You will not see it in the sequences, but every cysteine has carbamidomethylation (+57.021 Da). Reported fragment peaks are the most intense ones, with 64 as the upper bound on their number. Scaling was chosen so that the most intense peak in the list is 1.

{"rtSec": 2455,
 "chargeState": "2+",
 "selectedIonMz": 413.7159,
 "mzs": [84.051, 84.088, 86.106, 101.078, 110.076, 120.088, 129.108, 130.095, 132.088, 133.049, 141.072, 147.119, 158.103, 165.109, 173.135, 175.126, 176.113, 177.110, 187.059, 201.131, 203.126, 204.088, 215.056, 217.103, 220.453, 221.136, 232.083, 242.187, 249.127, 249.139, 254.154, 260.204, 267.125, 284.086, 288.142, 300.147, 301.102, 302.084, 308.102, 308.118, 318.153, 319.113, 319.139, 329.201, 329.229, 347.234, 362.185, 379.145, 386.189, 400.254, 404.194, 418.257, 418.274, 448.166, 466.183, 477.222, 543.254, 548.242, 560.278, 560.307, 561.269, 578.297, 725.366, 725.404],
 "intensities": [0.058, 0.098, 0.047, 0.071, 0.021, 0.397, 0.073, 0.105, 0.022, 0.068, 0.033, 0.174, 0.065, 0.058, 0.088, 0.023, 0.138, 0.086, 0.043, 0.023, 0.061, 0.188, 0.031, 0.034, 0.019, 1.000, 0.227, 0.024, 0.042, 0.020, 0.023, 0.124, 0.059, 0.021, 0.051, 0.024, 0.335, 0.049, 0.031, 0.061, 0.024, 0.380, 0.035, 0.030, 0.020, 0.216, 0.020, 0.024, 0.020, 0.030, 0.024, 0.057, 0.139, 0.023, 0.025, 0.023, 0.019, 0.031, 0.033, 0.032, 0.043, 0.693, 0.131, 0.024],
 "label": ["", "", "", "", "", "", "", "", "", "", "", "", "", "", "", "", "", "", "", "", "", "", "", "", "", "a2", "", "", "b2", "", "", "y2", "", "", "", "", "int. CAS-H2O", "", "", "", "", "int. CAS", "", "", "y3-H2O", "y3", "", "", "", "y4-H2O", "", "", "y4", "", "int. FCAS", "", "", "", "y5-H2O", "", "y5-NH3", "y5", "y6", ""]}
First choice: TFCASLK (prob. 98%)
Calculated mass: 825.4055 Da | Matched intensity: 52% | Measured neutral mass: 825.417 Da | Residues the ladder does not order: L6-K7

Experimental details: Sample details: organism: Helicobacter pylori. Proteins were digested with trypsin.